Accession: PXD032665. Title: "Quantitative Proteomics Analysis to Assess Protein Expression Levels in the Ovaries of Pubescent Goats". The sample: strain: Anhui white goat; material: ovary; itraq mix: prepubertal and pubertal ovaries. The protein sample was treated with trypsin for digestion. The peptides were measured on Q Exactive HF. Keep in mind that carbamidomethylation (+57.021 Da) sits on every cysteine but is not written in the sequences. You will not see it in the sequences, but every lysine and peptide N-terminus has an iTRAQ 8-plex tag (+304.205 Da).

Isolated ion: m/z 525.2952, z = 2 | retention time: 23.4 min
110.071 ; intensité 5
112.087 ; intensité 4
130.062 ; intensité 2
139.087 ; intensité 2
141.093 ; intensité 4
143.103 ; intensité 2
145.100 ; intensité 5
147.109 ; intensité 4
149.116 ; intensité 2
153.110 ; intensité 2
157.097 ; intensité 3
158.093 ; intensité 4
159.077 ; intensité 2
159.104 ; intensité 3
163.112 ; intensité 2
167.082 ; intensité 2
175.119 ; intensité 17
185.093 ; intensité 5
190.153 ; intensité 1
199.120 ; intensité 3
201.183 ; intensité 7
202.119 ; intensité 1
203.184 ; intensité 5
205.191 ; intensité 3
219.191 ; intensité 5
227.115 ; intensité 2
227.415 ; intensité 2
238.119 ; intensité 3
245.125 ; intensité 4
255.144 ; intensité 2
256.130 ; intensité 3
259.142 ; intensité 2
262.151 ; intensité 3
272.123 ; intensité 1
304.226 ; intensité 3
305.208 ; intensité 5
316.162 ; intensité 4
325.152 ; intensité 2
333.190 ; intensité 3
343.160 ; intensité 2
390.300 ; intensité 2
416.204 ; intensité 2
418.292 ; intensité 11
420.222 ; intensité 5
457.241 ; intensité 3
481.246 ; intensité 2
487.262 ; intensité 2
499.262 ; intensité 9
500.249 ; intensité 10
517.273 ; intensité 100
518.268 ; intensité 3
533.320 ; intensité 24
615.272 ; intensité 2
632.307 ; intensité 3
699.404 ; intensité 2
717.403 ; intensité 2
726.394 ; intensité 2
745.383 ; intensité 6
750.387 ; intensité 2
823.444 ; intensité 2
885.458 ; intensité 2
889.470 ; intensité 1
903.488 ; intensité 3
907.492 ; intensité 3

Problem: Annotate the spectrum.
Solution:
- y1, 175.119
- y2, 262.151
- y3, 333.190
- y4, 420.222
- y5, 517.273
- y5²⁺, 259.142
- y6, 632.307
- b1, 418.292
- b2, 533.320
- b4, 717.403
- y1-NH3, 158.093
- y2-NH3, 245.125
- y3-NH3, 316.162
- y5-H2O, 499.262
- y5-NH3, 500.249
- y6-NH3, 615.272
- b4-H2O, 699.404
- a1, 390.300
- PS-CO internal, 157.097
- SA internal, 159.077
- PS-H2O internal, 167.082
- PS internal, 185.093
- PSA-H2O internal, 238.119
- PSA internal, 256.130
- PSAS internal, 343.160
- R-NH3 immonium, 112.087

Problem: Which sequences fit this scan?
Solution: IDPSASR (confident)